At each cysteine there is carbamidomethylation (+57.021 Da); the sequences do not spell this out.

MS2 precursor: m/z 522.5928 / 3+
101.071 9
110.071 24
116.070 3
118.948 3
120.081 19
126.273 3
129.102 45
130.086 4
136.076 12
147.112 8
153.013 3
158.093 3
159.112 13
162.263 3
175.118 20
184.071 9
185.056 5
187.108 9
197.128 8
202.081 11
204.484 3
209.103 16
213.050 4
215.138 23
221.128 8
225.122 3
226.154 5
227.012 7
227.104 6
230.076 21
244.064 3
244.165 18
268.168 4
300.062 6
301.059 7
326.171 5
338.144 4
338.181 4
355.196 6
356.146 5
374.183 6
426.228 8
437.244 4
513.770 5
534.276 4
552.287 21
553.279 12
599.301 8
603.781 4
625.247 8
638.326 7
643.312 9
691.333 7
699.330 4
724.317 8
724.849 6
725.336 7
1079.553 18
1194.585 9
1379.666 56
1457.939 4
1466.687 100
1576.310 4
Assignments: 101.07 Imm-Q | 120.08 Imm-F | 158.09 y1-NH3 | 159.11 a2 | 175.12 y1 | 187.11 b2 | 426.23 y7^2 | 638.33 y5 | 724.85 y13-H2O^2 | 725.34 y13-NH3^2 | 1079.55 y9 | 1194.59 y10 | 1379.67 y12 | 1466.69 y13
Interpretation: VSGQDVERGTFSQR, probability 0.98
Calculated mass: 1564.7594 Da
Precursor error: -1.8 ppm
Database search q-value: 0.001

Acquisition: Derived from Saccharomycopsis capsularis. The study tests whether the conserved tRNA-Leu(CAG) gene in Saccharomycopsis yeasts leads to leucine translation of CUG codons, which are normally read as serine. This dataset holds proteomics of wild-type S. capsularis grown vegetatively on YPD agar, measured as whole cell lysates or pseudo-fractions. Digested with trypsin. The instrument in this experiment was Q Exactive. Note that fragments of known charge are reported as if singly charged.